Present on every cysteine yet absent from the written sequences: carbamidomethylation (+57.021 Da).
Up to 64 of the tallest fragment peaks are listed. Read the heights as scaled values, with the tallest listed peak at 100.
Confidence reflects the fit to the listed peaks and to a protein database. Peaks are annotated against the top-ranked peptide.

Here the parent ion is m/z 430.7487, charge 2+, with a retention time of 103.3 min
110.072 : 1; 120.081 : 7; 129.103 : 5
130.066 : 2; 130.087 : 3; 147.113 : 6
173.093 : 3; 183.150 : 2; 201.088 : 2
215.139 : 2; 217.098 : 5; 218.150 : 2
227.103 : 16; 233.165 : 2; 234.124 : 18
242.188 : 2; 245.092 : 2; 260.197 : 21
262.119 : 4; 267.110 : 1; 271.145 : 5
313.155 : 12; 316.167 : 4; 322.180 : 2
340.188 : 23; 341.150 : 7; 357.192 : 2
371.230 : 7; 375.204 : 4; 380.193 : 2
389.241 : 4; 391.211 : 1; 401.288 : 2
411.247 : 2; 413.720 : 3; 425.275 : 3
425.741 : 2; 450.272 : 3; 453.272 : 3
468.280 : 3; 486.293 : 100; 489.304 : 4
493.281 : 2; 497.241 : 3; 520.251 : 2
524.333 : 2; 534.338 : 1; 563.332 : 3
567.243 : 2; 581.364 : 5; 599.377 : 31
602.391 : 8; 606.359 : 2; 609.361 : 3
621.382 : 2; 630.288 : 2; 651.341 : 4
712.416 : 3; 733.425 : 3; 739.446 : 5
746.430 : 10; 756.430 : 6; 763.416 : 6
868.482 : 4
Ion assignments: 147.113 [y1]; 260.197 [y2]; 389.241 [y3]; 486.293 [y4]; 599.377 [y5]; 262.119 [b2]; 375.204 [b3]; 129.103 [y1-H2O]; 130.087 [y1-NH3]; 242.188 [y2-H2O]; 371.230 [y3-H2O]; 468.280 [y4-H2O]; 581.364 [y5-H2O]; 245.092 [b2-NH3]; 357.192 [b3-H2O]; 234.124 [a2]; 227.103 [int PE]; 322.180 [int LPE-H2O]; 340.188 [int LPE]; 453.272 [int LPEI]; 120.081 [imm F]
Possible sequences:
  NFLPEIK (very strong)
Modified residues: none | Precursor mass error: +2.9 ppm

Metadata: The study covers Homo sapiens and Toxoplasma gondii RH. Recorded for this sample: strain: RH AP2XII-1 mAID / AP2XI-2 mAID; material: infected human foreskin fibroblast cells; genotype: AP2XII-1 and AP2XI-2 conditional double knockdown (auxin-inducible degron); treatment: indole-3-acetic acid (AP2 depletion); time: 48 h; medium: DMEM with 10% fetal bovine serum. The enzyme used for digestion was trypsin. The mass spectrometer used for acquisition was Q Exactive HF.